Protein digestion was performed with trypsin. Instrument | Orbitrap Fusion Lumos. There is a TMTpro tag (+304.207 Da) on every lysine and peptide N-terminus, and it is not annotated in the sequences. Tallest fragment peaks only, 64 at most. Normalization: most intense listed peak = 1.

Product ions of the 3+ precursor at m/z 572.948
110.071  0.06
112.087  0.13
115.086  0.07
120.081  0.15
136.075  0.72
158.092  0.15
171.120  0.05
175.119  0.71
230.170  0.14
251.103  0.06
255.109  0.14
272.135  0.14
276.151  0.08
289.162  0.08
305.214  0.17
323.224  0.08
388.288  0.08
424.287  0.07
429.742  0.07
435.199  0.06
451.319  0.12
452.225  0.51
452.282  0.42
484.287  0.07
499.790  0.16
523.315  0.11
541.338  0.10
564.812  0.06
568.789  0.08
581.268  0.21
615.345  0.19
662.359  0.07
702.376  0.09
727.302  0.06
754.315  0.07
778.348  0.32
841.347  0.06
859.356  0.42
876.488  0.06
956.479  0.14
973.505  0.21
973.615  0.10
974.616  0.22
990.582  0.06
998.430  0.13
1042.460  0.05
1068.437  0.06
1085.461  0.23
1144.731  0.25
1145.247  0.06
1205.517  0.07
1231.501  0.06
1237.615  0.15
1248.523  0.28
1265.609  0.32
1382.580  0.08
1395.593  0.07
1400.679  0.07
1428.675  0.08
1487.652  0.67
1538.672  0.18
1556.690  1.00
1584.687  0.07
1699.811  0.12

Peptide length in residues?
The peptide has 10 residues.

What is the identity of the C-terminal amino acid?
Arginine, R.

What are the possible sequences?
FYSRDYEYNR (0.99)

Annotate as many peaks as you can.
112.087 -> Imm-R-NH3 | 120.081 -> Imm-F | 136.075 -> Imm-Y | 158.092 -> y1-NH3 | 175.119 -> y1 | 251.103 -> int YS | 272.135 -> y2-NH3 | 289.162 -> y2 | 305.214 -> cleaved tag | 424.287 -> a1 | 429.742 -> b4 2+ | 435.199 -> y3-NH3 | 452.225 -> y3 | 452.282 -> b1 | 568.789 -> b6 2+ | 581.268 -> y4 | 615.345 -> b2 | 702.376 -> b3 | 727.302 -> y5-NH3 | 841.347 -> y6-H2O | 859.356 -> y6 | 956.479 -> b5-NH3 | 973.505 -> b5 | 998.430 -> y7-NH3 | 1085.461 -> y8-NH3 | 1237.615 -> a7 | 1248.523 -> y9-NH3 | 1265.609 -> b7 | 1400.679 -> a8 | 1428.675 -> b8

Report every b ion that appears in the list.
b1, b2, b3, b4, b5, b6, b7 and b8.